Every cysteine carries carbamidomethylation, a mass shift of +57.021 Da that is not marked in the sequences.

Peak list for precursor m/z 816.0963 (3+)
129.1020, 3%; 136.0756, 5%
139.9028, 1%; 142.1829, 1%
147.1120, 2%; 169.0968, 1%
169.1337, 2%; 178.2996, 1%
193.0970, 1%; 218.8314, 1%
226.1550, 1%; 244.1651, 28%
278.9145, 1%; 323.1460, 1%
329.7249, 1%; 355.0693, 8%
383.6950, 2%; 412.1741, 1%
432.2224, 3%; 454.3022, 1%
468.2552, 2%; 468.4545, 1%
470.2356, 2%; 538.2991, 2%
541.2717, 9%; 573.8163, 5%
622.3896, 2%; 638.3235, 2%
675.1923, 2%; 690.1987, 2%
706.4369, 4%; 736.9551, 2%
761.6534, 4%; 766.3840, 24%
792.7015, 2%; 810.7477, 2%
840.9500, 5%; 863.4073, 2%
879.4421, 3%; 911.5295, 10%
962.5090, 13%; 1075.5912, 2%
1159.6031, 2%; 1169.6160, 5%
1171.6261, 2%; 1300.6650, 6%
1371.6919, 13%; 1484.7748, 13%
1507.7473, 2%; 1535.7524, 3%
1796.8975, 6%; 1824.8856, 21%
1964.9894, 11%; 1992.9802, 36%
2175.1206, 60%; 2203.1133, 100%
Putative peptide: no peptide assigned

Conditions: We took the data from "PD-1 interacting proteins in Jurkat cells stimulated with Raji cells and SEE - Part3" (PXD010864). The sample was sourced from Homo sapiens. Experimental condition: strain: Jurkat T cells with Raji B cells; material: cell lysate; extract: Strep-Tactin affinity purification of PD-1 complexes. Proteins were cut into peptides with trypsin. Recorded on Orbitrap Fusion Lumos. Peaks come from MaxQuant's processed lists, in which most multiply charged fragments are given as 1+.